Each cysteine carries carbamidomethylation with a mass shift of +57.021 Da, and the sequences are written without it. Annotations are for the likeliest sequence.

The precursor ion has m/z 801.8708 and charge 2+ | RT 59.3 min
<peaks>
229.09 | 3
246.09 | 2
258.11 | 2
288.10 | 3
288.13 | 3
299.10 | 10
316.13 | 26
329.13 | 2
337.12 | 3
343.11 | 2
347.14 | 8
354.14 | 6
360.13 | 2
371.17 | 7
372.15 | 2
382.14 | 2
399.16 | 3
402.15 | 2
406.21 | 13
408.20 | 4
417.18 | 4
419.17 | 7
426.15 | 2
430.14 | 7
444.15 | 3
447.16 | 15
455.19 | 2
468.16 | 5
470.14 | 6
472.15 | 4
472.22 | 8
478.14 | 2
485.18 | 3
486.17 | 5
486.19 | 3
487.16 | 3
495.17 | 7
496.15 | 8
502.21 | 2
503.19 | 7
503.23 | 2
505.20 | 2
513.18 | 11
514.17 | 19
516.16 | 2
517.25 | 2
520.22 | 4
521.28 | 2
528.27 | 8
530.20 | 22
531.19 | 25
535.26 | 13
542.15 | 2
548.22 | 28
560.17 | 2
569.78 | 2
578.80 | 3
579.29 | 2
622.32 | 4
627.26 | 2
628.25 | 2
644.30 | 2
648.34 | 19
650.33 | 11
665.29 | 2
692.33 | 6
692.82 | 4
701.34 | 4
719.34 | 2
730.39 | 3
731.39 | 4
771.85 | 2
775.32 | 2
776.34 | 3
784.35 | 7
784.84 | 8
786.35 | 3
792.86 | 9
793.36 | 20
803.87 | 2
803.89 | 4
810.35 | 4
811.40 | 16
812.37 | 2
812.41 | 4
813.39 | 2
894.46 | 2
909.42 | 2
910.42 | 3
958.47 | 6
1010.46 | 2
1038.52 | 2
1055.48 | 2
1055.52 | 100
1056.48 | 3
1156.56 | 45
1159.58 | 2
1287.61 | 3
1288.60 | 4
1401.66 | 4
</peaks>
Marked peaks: {"y3": 406.21, "y4": 535.26, "y5": 648.34, "y6": 811.40, "y7": 958.47, "y8": 1055.52, "y8^2": 528.27, "y9": 1156.56, "y9^2": 578.80, "b4": 447.16, "b5": 548.22, "y4-H2O": 517.25, "y8-NH3": 1038.52, "y9-H2O^2": 569.78, "b4-NH3": 430.14, "b5-H2O": 530.20, "b5-NH3": 531.19, "b6-H2O": 627.26, "b6-NH3": 628.25, "b7-NH3": 775.32, "a4": 419.17, "a5": 520.22, "precursor-H2O^2": 792.86, "precursor-NH3^2": 793.36, "int(NN)": 229.09, "int(PFYL)": 521.28, "int(PFYLEC)": 810.35}
Rank 1: ANNM[Oxidation]TPFYLECVK, probability 99%
PTMs: oxidation on M4
Molecular formula: C70H107N17O22S2
Calculated monoisotopic mass: 1601.7218 Da
Error: +3.3 ppm
Intensity explained: 55%
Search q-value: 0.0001
Stretches of unproven order: A1-M4, C11-K13

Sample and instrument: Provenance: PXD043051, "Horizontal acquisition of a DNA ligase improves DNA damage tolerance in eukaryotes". Sample from Adineta vaga. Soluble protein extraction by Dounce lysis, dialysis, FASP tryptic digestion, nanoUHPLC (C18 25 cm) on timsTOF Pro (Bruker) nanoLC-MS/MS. Conditions of this sample: material: whole animal soluble protein extract. The proteins underwent trypsin digestion. The instrument in this experiment was timsTOF Pro.